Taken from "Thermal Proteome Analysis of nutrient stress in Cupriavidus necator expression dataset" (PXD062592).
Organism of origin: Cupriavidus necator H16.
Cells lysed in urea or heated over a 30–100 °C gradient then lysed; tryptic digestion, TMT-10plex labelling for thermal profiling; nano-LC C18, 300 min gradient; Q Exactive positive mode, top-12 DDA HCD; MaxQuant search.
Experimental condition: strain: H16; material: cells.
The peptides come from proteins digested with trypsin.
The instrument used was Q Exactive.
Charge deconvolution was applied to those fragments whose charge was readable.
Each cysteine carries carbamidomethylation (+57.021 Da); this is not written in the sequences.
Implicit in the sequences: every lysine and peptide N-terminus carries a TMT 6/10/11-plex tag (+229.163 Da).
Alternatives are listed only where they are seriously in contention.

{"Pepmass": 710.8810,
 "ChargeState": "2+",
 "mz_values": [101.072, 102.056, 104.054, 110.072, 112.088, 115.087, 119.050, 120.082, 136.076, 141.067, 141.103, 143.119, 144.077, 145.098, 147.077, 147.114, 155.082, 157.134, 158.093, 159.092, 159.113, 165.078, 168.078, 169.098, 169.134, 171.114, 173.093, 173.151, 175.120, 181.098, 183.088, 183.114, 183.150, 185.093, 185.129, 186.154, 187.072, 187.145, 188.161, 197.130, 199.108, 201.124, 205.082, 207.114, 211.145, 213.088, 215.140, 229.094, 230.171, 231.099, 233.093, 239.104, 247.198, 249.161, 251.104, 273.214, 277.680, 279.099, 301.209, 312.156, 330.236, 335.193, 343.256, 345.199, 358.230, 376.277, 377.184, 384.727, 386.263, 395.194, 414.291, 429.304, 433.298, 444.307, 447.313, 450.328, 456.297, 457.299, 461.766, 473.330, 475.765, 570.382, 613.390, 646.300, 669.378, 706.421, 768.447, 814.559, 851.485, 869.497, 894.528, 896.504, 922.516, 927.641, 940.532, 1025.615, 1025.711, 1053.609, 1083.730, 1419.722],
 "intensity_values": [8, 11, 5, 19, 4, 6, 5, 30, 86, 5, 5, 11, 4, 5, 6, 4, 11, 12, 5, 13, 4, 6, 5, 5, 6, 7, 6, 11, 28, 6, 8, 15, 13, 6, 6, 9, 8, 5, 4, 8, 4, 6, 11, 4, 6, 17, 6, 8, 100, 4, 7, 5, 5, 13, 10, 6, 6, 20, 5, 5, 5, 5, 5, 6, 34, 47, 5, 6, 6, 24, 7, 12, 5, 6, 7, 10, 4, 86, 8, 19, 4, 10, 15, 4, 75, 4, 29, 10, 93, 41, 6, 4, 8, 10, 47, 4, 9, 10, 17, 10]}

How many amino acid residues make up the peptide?
The peptide is 11 residues long.

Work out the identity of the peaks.
y2 +DA = 205.082 | b1 +Q = 358.230 | b2 +V = 457.299 | b4 +PD = 669.378 | b5 +V = 768.447 | b6 +T = 869.497 | b7 +A = 940.532 | b8 +L = 1053.609 | y2-H2O = 187.072 | b6-H2O = 851.485 | b7-H2O = 922.516 | a1 = 330.236 | a2 = 429.304 | a8 = 1025.615 | int. VPD = 312.156 | imm Q = 101.072 | imm Y = 136.076 | whole tag = 230.171

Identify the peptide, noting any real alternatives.
QVPDVTALYDA 99%

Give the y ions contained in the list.
y2.

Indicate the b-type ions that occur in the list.
b1, b2, b4, b5, b6, b7 and b8.

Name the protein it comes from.
ABC transporter permease (H16_A3022, Q0K7C4), residues 308 to 318.

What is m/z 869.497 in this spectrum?
m/z: 869.497 | Ion: b6 | Description: the first 6 residues (QVPDVT), charge 1+